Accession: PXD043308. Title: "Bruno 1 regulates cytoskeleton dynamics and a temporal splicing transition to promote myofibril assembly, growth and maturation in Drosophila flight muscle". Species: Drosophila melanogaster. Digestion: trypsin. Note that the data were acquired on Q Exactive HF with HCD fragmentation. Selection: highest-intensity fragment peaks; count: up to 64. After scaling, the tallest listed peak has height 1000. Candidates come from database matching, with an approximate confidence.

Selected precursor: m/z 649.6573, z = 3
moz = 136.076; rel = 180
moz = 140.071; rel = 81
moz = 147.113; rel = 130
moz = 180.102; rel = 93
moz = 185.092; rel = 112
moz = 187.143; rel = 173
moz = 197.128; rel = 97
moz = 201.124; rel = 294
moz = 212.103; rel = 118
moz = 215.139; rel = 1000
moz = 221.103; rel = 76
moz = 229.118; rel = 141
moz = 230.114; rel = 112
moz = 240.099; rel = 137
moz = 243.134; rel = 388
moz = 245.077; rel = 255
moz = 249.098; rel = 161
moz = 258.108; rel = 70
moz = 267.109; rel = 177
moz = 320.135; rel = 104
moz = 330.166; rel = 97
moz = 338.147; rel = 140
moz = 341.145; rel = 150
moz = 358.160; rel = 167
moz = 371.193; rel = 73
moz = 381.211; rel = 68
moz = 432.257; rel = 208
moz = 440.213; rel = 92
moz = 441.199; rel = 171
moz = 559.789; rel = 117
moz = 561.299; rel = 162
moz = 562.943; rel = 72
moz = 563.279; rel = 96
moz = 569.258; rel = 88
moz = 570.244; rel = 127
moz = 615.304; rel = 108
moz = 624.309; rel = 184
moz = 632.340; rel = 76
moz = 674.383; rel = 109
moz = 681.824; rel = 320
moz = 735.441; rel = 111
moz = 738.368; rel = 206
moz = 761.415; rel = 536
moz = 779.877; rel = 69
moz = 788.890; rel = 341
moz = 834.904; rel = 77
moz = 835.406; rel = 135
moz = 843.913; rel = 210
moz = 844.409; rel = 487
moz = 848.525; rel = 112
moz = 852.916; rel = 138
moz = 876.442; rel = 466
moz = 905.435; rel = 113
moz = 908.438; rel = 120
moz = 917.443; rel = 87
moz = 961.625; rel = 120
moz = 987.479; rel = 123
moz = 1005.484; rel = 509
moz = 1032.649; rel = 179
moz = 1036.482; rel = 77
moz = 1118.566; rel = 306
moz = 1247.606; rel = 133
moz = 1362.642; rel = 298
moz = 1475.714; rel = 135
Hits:
#1 LEQTLDELEDSLEREK (firm)
PTMs: none | Formula: C81H135N21O34 | Theoretical neutral mass: 1945.9480 Da | Precursor error: +1.0 ppm | Matched intensity: 73% | Bond coverage: 14 of 15 | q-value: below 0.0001 | Observed mass: 1945.950 Da | Stretches of unproven order: R14-E15
Annotation:
y1 147.11
internal SL 201.12
internal QT-H2O 212.10
a2 215.14
internal LD 229.12
internal QT 230.11
internal EQ-H2O 240.10
b2 243.13
internal DE 245.08
internal EQ 258.11
internal TLD 330.17
internal LDE 358.16
b3 371.19
y6++ 381.21
y3 432.26
y9++ 559.79
y4 561.30
y10-H2O++ 615.30
y10++ 624.31
y5 674.38
y11++ 681.82
y12++ 738.37
y6 761.42
y13-H2O++ 779.88
y13++ 788.89
y14-H2O++ 843.91
y14-NH3++ 844.41
y14++ 852.92
y7 876.44
y15-H2O++ 908.44
y15++ 917.44
y8-H2O 987.48
y8 1005.48
y9 1118.57
y10 1247.61
y11 1362.64
y12 1475.71
Probably mixed in: EHALLAFTLGVK/2 at m/z 649.88, with b2 267.11, b3 338.15, y7 735.44, y8 848.53, y10 1032.65